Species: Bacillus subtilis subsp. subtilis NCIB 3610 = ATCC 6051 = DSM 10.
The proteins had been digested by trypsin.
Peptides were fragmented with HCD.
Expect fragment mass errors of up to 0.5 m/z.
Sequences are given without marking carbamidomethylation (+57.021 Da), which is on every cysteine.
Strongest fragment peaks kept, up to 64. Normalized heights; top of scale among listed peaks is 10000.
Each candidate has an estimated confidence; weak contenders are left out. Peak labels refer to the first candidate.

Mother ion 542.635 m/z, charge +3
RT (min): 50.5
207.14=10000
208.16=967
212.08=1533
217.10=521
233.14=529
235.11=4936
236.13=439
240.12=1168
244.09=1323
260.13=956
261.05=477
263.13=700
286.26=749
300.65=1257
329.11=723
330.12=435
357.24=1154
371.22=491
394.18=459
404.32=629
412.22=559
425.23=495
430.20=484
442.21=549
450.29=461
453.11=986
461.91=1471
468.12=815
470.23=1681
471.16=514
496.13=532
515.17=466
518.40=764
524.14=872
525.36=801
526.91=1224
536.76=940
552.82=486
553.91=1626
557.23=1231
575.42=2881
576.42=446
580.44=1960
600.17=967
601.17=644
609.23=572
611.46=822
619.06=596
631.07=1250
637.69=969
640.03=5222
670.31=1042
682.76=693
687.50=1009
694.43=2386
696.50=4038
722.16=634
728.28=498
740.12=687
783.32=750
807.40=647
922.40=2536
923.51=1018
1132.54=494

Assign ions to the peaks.
260.13 y2; 470.23 y4; 557.23 y5; 670.31 y6; 807.40 y7; 404.32 y7++; 922.40 y8; 461.91 y8++; 518.40 y9++; 553.91 y10++; 611.46 y11++; 640.03 y12++; 696.50 y13++; 235.11 b2; 687.50 y13-H2O++; 207.14 a2; 536.76 parent-H2O+++; 471.16 y4 isotope; 923.51 y8 isotope

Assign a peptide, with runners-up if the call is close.
SFIGDALDHLSPLIK
Confidence in the match: high
Close rivals: none in contention

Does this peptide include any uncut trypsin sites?
No missed sites.

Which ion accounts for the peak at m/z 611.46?
The ion observed at m/z 611.46 is y11++. It represents the last 11 residues (DALDHLSPLIK), charge 2+.

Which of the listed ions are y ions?
y2, y4, y5, y6, y7, y8, y9, y10, y11, y12 and y13.